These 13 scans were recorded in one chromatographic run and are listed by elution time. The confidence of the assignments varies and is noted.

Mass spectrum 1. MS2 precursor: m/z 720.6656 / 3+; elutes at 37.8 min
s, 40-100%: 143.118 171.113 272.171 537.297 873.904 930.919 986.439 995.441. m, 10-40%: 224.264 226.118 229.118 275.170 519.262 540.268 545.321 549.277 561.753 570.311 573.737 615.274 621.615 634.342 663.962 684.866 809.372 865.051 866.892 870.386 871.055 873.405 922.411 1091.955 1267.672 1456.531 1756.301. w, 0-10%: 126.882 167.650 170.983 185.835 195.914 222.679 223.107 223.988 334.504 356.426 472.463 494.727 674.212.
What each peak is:
- y3, 275.17
- y13, 1267.67
- y13²⁺, 634.34
- y14²⁺, 684.87
- y17²⁺, 873.41
- y18²⁺, 930.92
- y19²⁺, 995.44
- y19³⁺, 663.96
- b2, 171.11
- y18-NH3²⁺, 922.41
- y19-H2O²⁺, 986.44
- b17-NH3²⁺, 870.39
- a2, 143.12
- int(GAP), 226.12
- int(VE), 229.12
- y17²⁺ 13C, 873.90
Peptide call: AVEN[Deamidated]GC[Carbamidomethyl]C[Carbamidomethyl]TPKEGRGAPAEAGK (0.75)
Observed mass: 2158.975 Da

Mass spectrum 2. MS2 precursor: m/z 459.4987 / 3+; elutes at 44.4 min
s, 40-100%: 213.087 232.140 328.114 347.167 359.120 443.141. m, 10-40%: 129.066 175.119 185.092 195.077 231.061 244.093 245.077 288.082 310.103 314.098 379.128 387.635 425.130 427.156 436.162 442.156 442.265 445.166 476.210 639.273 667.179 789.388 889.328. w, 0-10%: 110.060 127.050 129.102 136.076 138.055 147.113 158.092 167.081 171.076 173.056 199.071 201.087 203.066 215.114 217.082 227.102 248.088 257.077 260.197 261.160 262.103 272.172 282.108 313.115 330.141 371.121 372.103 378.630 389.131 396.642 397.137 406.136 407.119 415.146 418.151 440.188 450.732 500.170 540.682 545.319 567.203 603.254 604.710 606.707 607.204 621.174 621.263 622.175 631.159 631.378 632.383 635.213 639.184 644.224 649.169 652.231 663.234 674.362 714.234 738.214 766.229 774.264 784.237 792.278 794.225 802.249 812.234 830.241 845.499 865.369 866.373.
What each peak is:
- y1, 175.12
- y2, 232.14
- y3, 347.17
- y4, 500.17
- y5, 663.23
- y6, 792.28
- y6²⁺, 396.64
- y7, 889.33
- y7²⁺, 445.17
- y9²⁺, 567.20
- b2, 129.07
- b3, 244.09
- b4, 359.12
- y1-NH3, 158.09
- y2-NH3, 215.11
- y3-NH3, 330.14
- y6-H2O, 774.26
- y6-H2O²⁺, 387.64
- y7-H2O²⁺, 436.16
- y11-H2O²⁺, 644.22
- int(GDD), 288.08
- immonium Y, 136.08
Peptide call: AGDDEPEYEDGR and an aluminium ion in place of three protons (+23.958 Da), position not fixed by the fragments (0.90)
Protein match: DNA (cytosine-5)-methyltransferase 3A (DNMT3A, Q9Y6K1)
Location: 277-288
Species: Homo sapiens
Observed mass: 1375.474 Da

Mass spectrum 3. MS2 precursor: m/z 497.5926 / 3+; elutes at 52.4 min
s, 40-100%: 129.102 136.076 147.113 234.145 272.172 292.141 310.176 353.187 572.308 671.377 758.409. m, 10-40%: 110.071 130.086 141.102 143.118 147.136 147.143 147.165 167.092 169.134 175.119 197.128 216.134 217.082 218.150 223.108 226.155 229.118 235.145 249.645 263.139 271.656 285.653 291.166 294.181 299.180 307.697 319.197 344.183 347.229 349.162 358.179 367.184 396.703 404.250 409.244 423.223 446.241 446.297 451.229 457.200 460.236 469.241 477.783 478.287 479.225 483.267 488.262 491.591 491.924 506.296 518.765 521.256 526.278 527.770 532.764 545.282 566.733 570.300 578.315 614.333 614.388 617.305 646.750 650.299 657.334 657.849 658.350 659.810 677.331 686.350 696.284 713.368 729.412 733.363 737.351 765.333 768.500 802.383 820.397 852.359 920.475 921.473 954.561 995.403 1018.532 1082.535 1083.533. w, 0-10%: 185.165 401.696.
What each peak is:
- y1, 147.11
- y2, 310.18
- y3, 409.24
- y4, 572.31
- y5, 671.38
- y6, 758.41
- y7, 921.47
- b4, 483.27
- b5, 570.30
- b5²⁺, 285.65
- b6, 733.36
- b6²⁺, 367.18
- b7, 820.40
- b8²⁺, 460.24
- b9, 1082.54
- y1-H2O, 129.10
- y1-NH3, 130.09
- b6-H2O²⁺, 358.18
- b7-H2O, 802.38
- b7-H2O²⁺, 401.70
- b8-H2O²⁺, 451.23
- b9-H2O²⁺, 532.76
- precursor-H2O³⁺, 491.59
- immonium Y, 136.08
- precursor-H2O³⁺ 13C, 491.92
- b9 13C, 1083.53
Peptide call: SRKE[Dehydrated]SYSVYVYK (0.45) or S[Dehydrated]RKESYSVYVYK (0.35) or SRKES[Dehydrated]YSVYVYK (0.10)
The peaks do not settle the modification site.
Observed mass: 1489.756 Da

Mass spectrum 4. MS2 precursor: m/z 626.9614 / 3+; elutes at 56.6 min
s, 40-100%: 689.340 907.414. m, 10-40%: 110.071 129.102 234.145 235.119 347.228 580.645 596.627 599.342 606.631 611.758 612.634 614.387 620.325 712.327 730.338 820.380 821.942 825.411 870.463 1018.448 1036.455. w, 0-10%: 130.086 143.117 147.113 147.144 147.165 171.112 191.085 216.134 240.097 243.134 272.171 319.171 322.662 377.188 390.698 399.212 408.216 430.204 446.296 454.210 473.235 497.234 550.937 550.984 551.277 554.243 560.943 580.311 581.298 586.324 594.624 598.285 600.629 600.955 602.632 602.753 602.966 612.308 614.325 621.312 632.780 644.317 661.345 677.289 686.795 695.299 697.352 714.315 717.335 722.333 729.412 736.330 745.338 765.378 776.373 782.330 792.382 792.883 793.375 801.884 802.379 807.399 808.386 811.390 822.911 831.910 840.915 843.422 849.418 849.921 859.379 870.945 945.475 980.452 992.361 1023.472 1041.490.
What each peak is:
- y3, 319.17
- y4, 430.20
- y6, 689.34
- y7, 820.38
- y8, 907.41
- y8²⁺, 454.21
- y9, 1036.46
- y14²⁺, 811.39
- b6, 730.34
- b7, 843.42
- y9-H2O, 1018.45
- b2-H2O, 240.10
- b4-H2O, 497.23
- b5-H2O, 598.29
- b6-H2O, 712.33
- b7-H2O, 825.41
- b9-H2O, 1041.49
- int(KETN), 473.24
Peptide call: EQKETNIESMKME[Dehydrated]GSR (0.70)
Observed mass: 1877.862 Da

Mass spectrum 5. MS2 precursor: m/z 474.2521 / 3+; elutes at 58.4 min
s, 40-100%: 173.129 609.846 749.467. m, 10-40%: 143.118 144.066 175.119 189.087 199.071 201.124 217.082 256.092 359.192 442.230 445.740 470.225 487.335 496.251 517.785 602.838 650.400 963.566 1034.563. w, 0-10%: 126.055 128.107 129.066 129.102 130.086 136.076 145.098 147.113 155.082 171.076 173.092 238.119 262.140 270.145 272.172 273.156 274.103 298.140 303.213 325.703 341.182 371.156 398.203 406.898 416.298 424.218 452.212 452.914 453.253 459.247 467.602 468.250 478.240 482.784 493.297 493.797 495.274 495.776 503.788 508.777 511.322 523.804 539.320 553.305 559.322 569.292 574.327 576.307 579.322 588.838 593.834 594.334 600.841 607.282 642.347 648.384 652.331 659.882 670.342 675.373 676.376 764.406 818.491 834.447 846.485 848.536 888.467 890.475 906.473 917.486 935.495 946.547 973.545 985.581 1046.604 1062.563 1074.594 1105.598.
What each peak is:
- y1, 147.11
- y2, 262.14
- y3, 359.19
- y4, 496.25
- y5, 607.28
- y8, 906.47
- y9, 1034.56
- y9²⁺, 517.79
- y10²⁺, 574.33
- y11²⁺, 602.84
- b2, 217.08
- b3, 274.10
- b10, 1062.56
- y1-H2O, 129.10
- y1-NH3, 130.09
- y3-H2O, 341.18
- y4-H2O, 478.24
- y9-H2O²⁺, 508.78
- y11-H2O²⁺, 593.83
- b2-H2O, 199.07
- b3-H2O, 256.09
- a2, 189.09
- precursor-H2O³⁺, 468.25
- y11-H2O²⁺ 13C, 594.33
Peptide call: DTGIKVTVE[Dehydrated]HPDK (0.70) or DTGIKVT[Dehydrated]VEHPDK (0.20)
The peaks do not settle the modification site.
Protein match: Maltose/maltodextrin-binding periplasmic protein (malE, P0AEX9)
Location: 56-68
Species: Escherichia coli
Observed mass: 1419.734 Da

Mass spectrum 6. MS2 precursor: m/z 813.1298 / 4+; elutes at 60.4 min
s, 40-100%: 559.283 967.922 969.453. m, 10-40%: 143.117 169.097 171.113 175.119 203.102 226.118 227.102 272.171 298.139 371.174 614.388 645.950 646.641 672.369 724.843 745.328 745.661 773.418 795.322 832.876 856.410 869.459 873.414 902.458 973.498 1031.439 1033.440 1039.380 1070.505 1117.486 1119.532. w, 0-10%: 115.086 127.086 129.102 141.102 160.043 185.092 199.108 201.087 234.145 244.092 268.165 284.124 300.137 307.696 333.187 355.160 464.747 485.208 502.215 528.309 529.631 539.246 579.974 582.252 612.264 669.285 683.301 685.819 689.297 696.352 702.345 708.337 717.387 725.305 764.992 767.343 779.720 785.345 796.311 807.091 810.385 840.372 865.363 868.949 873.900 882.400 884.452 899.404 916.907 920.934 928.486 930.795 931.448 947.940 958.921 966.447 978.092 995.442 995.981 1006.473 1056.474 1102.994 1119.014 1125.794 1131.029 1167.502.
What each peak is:
- y1, 175.12
- y3, 333.19
- y5, 559.28
- y6, 672.37
- y7, 773.42
- y8, 902.46
- y9, 973.50
- y23²⁺, 1070.51
- b5, 539.25
- b18²⁺, 832.88
- b20²⁺, 916.91
- b24²⁺, 1102.99
- y8-H2O, 884.45
- int(PAG), 226.12
- int(GEG), 244.09
- int(PAE), 298.14
- int(EPQ), 355.16
Peptide call: SEPQPEEGSPAGGQKGGAPAEGEGAAETLPEASR picked at isotope +1 (0.90)
Protein match: DNA (cytosine-5)-methyltransferase 3A (DNMT3A, Q9Y6K1)
Location: 97-130
Species: Homo sapiens
Observed mass: 3248.490 Da (M+1 peak)

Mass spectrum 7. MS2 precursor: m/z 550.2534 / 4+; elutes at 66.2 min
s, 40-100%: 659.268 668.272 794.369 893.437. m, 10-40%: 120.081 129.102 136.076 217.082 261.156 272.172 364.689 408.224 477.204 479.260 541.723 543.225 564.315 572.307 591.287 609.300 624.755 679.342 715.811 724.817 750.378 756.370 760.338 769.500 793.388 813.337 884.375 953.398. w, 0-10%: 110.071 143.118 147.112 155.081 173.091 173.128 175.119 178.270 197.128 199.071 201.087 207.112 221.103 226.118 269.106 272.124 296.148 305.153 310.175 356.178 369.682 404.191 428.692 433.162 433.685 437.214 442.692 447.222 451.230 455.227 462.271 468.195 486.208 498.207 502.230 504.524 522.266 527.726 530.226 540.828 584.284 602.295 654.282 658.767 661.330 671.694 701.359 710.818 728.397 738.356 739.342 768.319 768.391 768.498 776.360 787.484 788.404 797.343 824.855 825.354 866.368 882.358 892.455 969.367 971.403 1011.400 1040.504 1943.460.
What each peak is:
- y1, 147.11
- y2, 261.16
- y3, 408.22
- y4, 479.26
- y6, 679.34
- y7, 750.38
- b9²⁺, 543.23
- b10²⁺, 624.76
- b11²⁺, 668.27
- b12²⁺, 724.82
- b13²⁺, 760.34
- b14²⁺, 824.86
- y1-H2O, 129.10
- y6-H2O, 661.33
- b11-H2O²⁺, 659.27
- b12-H2O²⁺, 715.81
- int(AEA), 272.12
- int(AAFN), 404.19
- immonium H, 110.07
- immonium F, 120.08
- immonium Y, 136.08
- b14²⁺ 13C, 825.35
Peptide call: [Acetyl]-NKHM[Oxidation]NADTDYSIAEAAFNK (0.30)
Observed mass: 2196.984 Da

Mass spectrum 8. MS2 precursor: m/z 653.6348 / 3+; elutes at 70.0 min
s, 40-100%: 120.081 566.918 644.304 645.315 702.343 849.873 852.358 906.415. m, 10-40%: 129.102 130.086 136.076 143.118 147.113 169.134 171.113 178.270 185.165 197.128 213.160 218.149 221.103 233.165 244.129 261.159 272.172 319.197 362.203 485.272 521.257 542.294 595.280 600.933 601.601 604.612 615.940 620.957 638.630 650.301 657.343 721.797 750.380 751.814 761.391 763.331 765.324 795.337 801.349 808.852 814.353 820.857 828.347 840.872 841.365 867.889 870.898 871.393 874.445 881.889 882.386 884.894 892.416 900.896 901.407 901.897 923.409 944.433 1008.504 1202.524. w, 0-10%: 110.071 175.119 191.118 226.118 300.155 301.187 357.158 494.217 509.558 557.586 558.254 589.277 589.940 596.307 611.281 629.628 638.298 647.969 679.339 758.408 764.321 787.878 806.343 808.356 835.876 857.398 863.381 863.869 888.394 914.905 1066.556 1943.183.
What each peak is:
- y1, 147.11
- y2, 218.15
- y3, 319.20
- y5, 521.26
- y6, 650.30
- y7, 765.32
- y8, 852.36
- y13²⁺, 721.80
- y14²⁺, 795.34
- y17²⁺, 944.43
- b14²⁺, 763.33
- b15²⁺, 820.86
- b16²⁺, 871.39
- y1-H2O, 129.10
- y1-NH3, 130.09
- y3-H2O, 301.19
- b3-H2O²⁺, 120.08
- b11-NH3²⁺, 589.28
- precursor-NH3³⁺, 647.97
- int(PVC[Carbamidomethyl]), 357.16
- int(PVC[Carbamidomethyl]H), 494.22
- immonium H, 110.07
Peptide call: AGKLFPVC[Carbamidomethyl]HD[Dehydrated]SDESDTAK (0.85)
Precursor mass error: -0.7 ppm
Protein match: DNA (cytosine-5)-methyltransferase 3A (DNMT3A, Q9Y6K1)
Location: 380-397
Species: Homo sapiens
Observed mass: 1957.883 Da

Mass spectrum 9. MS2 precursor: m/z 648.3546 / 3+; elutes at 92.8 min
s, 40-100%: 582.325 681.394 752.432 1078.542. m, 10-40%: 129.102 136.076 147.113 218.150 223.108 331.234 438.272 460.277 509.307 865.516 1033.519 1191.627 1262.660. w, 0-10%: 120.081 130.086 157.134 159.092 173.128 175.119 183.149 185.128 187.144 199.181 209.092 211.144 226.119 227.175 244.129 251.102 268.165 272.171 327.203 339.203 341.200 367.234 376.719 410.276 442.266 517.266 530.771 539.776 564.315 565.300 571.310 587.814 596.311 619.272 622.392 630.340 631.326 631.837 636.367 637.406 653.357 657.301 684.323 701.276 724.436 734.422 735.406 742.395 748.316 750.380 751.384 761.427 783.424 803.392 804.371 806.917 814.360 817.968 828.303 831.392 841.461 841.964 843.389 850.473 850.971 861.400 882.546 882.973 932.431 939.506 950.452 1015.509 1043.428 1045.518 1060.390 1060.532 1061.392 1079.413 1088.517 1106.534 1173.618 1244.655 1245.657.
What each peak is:
- y1, 147.11
- y2, 218.15
- y3, 331.23
- y4, 460.28
- y5, 571.31
- y8, 950.45
- y9, 1078.54
- y9²⁺, 539.78
- y10, 1191.63
- y11, 1262.66
- y11²⁺, 631.84
- y16²⁺, 850.47
- b2, 244.13
- b6, 582.33
- b7, 681.39
- b7²⁺, 341.20
- b8, 752.43
- b8²⁺, 376.72
- b9, 865.52
- b14²⁺, 742.40
- b15²⁺, 806.92
- y1-H2O, 129.10
- y1-NH3, 130.09
- y4-H2O, 442.27
- y8-H2O, 932.43
- y9-H2O, 1060.53
- y9-H2O²⁺, 530.77
- y10-H2O, 1173.62
- y11-H2O, 1244.66
- y16-H2O²⁺, 841.46
- b2-H2O, 226.12
- b6-H2O, 564.32
- b6-NH3, 565.30
- b8-H2O, 734.42
- b8-NH3, 735.41
- a8, 724.44
- int(AL-CO), 157.13
- int(PL-CO), 183.15
- int(AL), 185.13
- int(PL), 211.14
- int(SY-CO), 223.11
- int(SY), 251.10
- int(PLG), 268.17
- int(PLGA), 339.20
- int(PLGAV), 438.27
- int(PLGAVA), 509.31
- immonium Y, 136.08
- y16-H2O²⁺ 13C, 841.96
- y16²⁺ 13C, 850.97
- y11-H2O 13C, 1245.66
Peptide call: DKPLGAVALKSYEE[Dehydrated]ELAK (0.50) or DKPLGAVALKSYE[Dehydrated]EELAK (0.20) or DKPLGAVALKS[Dehydrated]YEEELAK (0.15)
The peaks do not settle the modification site.
Protein match: Maltose/maltodextrin-binding periplasmic protein (malE, P0AEX9)
Location: 322-339
Species: Escherichia coli
Observed mass: 1942.042 Da

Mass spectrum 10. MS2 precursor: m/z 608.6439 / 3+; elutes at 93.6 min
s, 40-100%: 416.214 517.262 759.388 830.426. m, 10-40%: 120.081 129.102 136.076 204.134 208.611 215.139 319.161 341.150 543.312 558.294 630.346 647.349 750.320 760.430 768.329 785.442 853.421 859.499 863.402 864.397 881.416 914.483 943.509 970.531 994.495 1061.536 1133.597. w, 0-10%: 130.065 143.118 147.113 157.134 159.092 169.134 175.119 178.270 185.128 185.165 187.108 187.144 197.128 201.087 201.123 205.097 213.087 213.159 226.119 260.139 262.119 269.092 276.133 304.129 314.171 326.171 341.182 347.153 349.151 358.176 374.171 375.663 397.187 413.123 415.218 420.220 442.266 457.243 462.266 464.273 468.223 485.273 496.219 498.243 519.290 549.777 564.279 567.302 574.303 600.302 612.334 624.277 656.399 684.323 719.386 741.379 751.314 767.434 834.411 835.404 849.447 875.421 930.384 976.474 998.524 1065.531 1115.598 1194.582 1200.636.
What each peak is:
- y1, 204.13
- y2, 319.16
- y3, 416.21
- y3²⁺, 208.61
- y4, 517.26
- y5, 630.35
- y6, 759.39
- y7, 830.43
- y8, 943.51
- b2, 205.10
- b3, 262.12
- b5, 496.22
- b6, 624.28
- b8, 768.33
- b9, 881.42
- b10, 994.50
- b11, 1065.53
- b12, 1194.58
- y1-NH3, 187.11
- y5-H2O, 612.33
- y6-H2O, 741.38
- b8-H2O, 750.32
- b9-H2O, 863.40
- b9-NH3, 864.40
- a5, 468.22
- a9, 853.42
- int(LA-CO), 157.13
- int(LA), 185.13
- int(IT-CO), 187.14
- int(IT-H2O), 197.13
- int(AE), 201.09
- int(PD), 213.09
- int(IT), 215.14
- int(LAE), 314.17
- int(GGYA), 349.15
- int(AEIT), 415.22
- immonium F, 120.08
- immonium Y, 136.08
Peptide call: FGGYAQSGLLAEITPDK[Carbamidomethyl] (0.45) or FGGYAQSGLLAEITPD[Carbamidomethyl]K (0.25)
The peaks do not settle the modification site.
Observed mass: 1822.910 Da

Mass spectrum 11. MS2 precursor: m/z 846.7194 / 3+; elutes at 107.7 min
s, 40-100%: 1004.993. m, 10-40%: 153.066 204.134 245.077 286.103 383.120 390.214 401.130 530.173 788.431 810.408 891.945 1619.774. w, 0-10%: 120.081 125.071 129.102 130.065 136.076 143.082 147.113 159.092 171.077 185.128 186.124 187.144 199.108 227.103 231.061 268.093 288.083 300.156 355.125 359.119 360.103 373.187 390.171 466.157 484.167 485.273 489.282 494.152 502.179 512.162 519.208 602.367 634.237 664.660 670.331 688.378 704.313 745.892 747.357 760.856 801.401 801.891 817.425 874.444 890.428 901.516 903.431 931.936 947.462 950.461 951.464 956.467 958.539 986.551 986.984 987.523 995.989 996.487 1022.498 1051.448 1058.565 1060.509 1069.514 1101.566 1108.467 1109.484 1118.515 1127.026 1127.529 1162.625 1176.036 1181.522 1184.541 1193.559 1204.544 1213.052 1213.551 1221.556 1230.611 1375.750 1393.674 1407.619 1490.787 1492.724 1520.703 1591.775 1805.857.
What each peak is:
- y1, 147.11
- y2, 204.13
- y3, 390.21
- y4, 489.28
- y5, 602.37
- y7, 788.43
- y8, 901.52
- y9, 958.54
- y11, 1162.63
- y13, 1375.75
- y13²⁺, 688.38
- y14, 1490.79
- y14²⁺, 745.89
- y15²⁺, 810.41
- y16²⁺, 891.95
- y17²⁺, 956.47
- y18²⁺, 1004.99
- y19²⁺, 1069.51
- y20²⁺, 1127.03
- y21²⁺, 1184.54
- y22²⁺, 1213.05
- b2, 171.08
- b3, 286.10
- b4, 401.13
- b5, 530.17
- y1-H2O, 129.10
- y2-H2O, 186.12
- y3-NH3, 373.19
- y15-H2O²⁺, 801.40
- y17-H2O²⁺, 947.46
- y18-H2O²⁺, 995.99
- y18-NH3²⁺, 996.49
- y19-H2O²⁺, 1060.51
- y20-NH3²⁺, 1118.52
- y21-NH3²⁺, 1176.04
- y22-NH3²⁺, 1204.54
- b2-H2O, 153.07
- b3-H2O, 268.09
- b4-H2O, 383.12
- b5-H2O, 512.16
- a2, 143.08
- a5, 502.18
- int(EP-CO), 199.11
- int(EP), 227.10
- int(DD), 231.06
- int(DE), 245.08
- int(GDD), 288.08
- int(IGE), 300.16
- int(DDE), 360.10
- int(EPEY), 519.21
- int(PEYED), 634.24
- immonium F, 120.08
- immonium Y, 136.08
- immonium W, 159.09
- y20²⁺ 13C, 1127.53
- y22²⁺ 13C, 1213.55
Peptide call: [Acetyl]-AGDDEPEYEDGRGFGIGELVWGK (0.80)
Observed mass: 2537.136 Da

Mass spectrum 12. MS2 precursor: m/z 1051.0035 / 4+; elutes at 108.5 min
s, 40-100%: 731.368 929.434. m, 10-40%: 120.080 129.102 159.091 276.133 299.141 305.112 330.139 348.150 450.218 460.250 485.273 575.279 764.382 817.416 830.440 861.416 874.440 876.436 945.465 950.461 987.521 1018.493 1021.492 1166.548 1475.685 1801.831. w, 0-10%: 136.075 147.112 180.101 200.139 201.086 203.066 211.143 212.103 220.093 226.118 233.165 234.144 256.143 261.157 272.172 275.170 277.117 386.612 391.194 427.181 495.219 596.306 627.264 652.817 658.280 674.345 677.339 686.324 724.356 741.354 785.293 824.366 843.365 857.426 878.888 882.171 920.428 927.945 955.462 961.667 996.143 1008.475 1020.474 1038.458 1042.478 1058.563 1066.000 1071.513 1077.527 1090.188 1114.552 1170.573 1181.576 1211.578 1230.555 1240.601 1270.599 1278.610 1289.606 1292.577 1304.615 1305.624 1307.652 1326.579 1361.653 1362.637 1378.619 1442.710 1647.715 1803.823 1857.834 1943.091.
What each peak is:
- y1, 147.11
- y2, 261.16
- y5, 596.31
- y6, 724.36
- y7, 861.42
- y8, 1008.48
- y10, 1166.55
- y11, 1326.58
- y14, 1647.72
- y14²⁺, 824.37
- y16, 1857.83
- y16²⁺, 929.43
- y1-H2O, 129.10
- y10-NH3²⁺, 575.28
- y16-H2O²⁺, 920.43
- y18-H2O²⁺, 1042.48
- b4-H2O, 627.26
- b20-NH3²⁺, 1211.58
- immonium F, 120.08
- immonium Y, 136.08
- immonium W, 159.09
Peptide call: [Acetyl]-WVMWFGDGKFSVVC[Carbamidomethyl]VEKLMPLSSFC[Carbamidomethyl]SAFHQATYNK picked at isotope +2 (0.70) or WVMWFGDGK[Acetyl]FSVVC[Carbamidomethyl]VEKLMPLSSFC[Carbamidomethyl]SAFHQATYNK picked at isotope +2 (0.10) or WVMWFGDGKFSVVC[Carbamidomethyl]VEK[Acetyl]LMPLSSFC[Carbamidomethyl]SAFHQATYNK picked at isotope +2 (0.05)
The peaks do not settle the modification site.
Protein match: DNA (cytosine-5)-methyltransferase 3A (DNMT3A, Q9Y6K1)
Location: 327-361
Species: Homo sapiens
Observed mass: 4199.985 Da (M+2 peak)

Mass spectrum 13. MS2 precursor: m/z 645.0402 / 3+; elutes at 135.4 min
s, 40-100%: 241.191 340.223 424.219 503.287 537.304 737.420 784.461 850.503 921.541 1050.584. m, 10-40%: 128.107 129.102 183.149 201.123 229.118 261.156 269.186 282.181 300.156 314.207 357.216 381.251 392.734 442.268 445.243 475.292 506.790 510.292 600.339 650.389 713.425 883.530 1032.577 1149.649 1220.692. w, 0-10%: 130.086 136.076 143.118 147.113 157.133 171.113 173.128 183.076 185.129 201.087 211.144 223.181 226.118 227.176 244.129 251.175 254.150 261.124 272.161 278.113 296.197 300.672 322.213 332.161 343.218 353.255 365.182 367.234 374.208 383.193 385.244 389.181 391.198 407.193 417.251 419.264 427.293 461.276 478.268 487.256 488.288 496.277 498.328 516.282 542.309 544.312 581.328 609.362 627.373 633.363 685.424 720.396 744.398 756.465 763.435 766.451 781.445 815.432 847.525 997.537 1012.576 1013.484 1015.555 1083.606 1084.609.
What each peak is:
- y1, 147.11
- y2, 261.16
- y3, 424.22
- y4, 537.30
- y5, 650.39
- y6, 737.42
- y7, 850.50
- y8, 921.54
- y8²⁺, 461.28
- y9, 1050.58
- y10, 1149.65
- y11, 1220.69
- b2, 269.19
- b3, 340.22
- b4, 503.29
- b5, 600.34
- b6, 713.43
- b7, 784.46
- b8, 883.53
- b9, 1012.58
- b10, 1083.61
- y1-H2O, 129.10
- y1-NH3, 130.09
- y2-NH3, 244.13
- y3-NH3, 407.19
- y5-NH3, 633.36
- y6-NH3, 720.40
- y9-H2O, 1032.58
- b2-H2O, 251.18
- b3-H2O, 322.21
- b7-H2O, 766.45
- a1, 128.11
- a2, 241.19
- a4, 475.29
- a6, 685.42
- a7, 756.47
- int(AV-CO), 143.12
- int(IA-CO), 157.13
- int(AV), 171.11
- int(LS-CO), 173.13
- int(EA-H2O), 183.08
- int(PI-CO), 183.15
- int(IA), 185.13
- int(EA), 201.09
- int(LS), 201.12
- int(PI), 211.14
- int(LI), 227.18
- int(VE), 229.12
- int(ALS-H2O), 254.15
- int(YP), 261.12
- int(ALS), 272.16
- int(YN), 278.11
- int(PIA), 282.18
- int(LSL-H2O), 296.20
- int(AVE), 300.16
- int(LSL), 314.21
- int(AYP), 332.16
- int(YPI), 374.21
- int(PIAV), 381.25
- int(ALSL), 385.24
- int(IYN), 391.20
- int(LSLI), 427.29
- int(IAYP), 445.24
- int(PIAVE), 510.29
- int(PIAVEA), 581.33
- immonium Y, 136.08
Peptide call: [Acetyl]-LIAYPIAVEALSLIYNK (0.50)
Observed mass: 1932.099 Da

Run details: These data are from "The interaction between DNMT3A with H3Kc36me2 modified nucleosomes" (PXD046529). Organism of origin: Homo sapiens. Recorded for this sample: material: recombinant DNMT3A1 (1-427) in complex with H3Kc36me2 nucleosomes; treatment: EDC/sulfo-NHS cross-linking; extract: gel bands above DNMT3A1 1-427, tryptic digest. Digestion protease: trypsin. Spectrometer: Orbitrap Fusion Lumos.